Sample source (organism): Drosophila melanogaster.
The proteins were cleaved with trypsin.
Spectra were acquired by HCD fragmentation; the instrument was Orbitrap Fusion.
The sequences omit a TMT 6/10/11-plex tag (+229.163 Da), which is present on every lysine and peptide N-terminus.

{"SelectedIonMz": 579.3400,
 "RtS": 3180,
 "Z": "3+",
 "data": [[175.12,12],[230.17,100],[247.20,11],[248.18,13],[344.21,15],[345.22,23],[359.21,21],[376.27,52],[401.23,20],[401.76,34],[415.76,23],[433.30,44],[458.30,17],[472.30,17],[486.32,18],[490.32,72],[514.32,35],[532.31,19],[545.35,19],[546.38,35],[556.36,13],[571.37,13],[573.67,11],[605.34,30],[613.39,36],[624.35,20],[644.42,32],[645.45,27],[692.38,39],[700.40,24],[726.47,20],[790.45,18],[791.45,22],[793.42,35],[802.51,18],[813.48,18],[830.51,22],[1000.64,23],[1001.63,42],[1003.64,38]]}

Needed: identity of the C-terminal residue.
Lysine, i.e. K.

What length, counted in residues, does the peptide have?
Residue count: 12.

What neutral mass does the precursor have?
It is 1734.998 Da, since (m/z − 1.00728) × 3 gives that value.

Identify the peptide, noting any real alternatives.
RYPALLTSDGGK
How sure: high

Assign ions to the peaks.
230.17 tag ion
359.21 b4 2+
376.27 y1
415.76 b5 2+
433.30 y2
472.30 b6 2+
490.32 y3
532.31 b2-NH3
605.34 y4
692.38 y5
700.40 b4-NH3
793.42 y6
802.51 a5
813.48 b5-NH3
830.51 b5

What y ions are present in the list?
y1, y2, y3, y4, y5 and y6.

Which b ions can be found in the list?
b4, b5 and b6.